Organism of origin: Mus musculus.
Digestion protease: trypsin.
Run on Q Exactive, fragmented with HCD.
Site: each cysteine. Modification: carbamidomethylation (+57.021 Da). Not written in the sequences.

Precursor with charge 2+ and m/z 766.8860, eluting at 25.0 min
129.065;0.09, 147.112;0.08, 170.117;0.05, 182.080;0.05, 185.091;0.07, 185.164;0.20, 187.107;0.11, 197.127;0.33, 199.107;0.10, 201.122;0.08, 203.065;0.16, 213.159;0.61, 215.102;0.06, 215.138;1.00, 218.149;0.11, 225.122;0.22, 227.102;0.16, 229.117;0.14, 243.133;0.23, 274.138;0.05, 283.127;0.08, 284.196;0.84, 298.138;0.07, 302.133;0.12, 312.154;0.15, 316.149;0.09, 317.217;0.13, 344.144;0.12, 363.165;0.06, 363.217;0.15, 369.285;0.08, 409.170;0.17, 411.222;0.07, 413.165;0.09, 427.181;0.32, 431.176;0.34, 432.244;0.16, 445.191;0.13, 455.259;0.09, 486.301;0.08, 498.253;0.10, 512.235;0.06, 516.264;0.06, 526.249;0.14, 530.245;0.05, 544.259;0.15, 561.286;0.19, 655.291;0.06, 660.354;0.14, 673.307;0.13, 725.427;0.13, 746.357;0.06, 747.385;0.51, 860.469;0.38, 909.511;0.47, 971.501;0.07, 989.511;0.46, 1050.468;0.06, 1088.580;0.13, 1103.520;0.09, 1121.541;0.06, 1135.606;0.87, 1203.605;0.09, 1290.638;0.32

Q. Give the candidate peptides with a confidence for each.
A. {"EISDVEISVEDVAK": 0.99}

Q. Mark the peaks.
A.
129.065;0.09 ?, 147.112;0.08 y1, 170.117;0.05 ?, 182.080;0.05 ?, 185.091;0.07 ?, 185.164;0.20 ?, 187.107;0.11 internal SV, 197.127;0.33 ?, 199.107;0.10 ?, 201.122;0.08 y2-NH3, 203.065;0.16 internal SD, 213.159;0.61 ?, 215.102;0.06 internal DV, 215.138;1.00 a2, 218.149;0.11 y2, 225.122;0.22 b2-H2O, 227.102;0.16 ?, 229.117;0.14 internal VE, 243.133;0.23 b2, 274.138;0.05 ?, 283.127;0.08 ?, 284.196;0.84 ?, 298.138;0.07 internal ISD-H2O, 302.133;0.12 internal SDV, 312.154;0.15 b3-H2O, 316.149;0.09 internal ISD, 317.217;0.13 y3, 344.144;0.12 internal DVE, 363.165;0.06 ?, 363.217;0.15 ?, 369.285;0.08 ?, 409.170;0.17 ?, 411.222;0.07 ?, 413.165;0.09 ?, 427.181;0.32 b4-H2O, 431.176;0.34 internal SDVE, 432.244;0.16 y4, 445.191;0.13 b4, 455.259;0.09 ?, 486.301;0.08 ?, 498.253;0.10 ?, 512.235;0.06 ?, 516.264;0.06 a5, 526.249;0.14 b5-H2O, 530.245;0.05 ?, 544.259;0.15 b5, 561.286;0.19 y5, 655.291;0.06 b6-H2O, 660.354;0.14 y6, 673.307;0.13 b6, 725.427;0.13 ?, 746.357;0.06 ?, 747.385;0.51 y7, 860.469;0.38 y8, 909.511;0.47 ?, 971.501;0.07 y9-H2O, 989.511;0.46 y9, 1050.468;0.06 ?, 1088.580;0.13 y10, 1103.520;0.09 ?, 1121.541;0.06 ?, 1135.606;0.87 ?, 1203.605;0.09 y11, 1290.638;0.32 y12

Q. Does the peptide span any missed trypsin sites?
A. Missed sites: 0.

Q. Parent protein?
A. Titin (Ttn, A2ASS6), residues 3514 to 3527.

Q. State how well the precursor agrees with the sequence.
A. The m/z calculates to 766.8881, so the error is -2.8 ppm.

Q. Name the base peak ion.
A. Peak at m/z 215.138, assigned a2: the first 2 residues (EI), charge 1+, minus CO.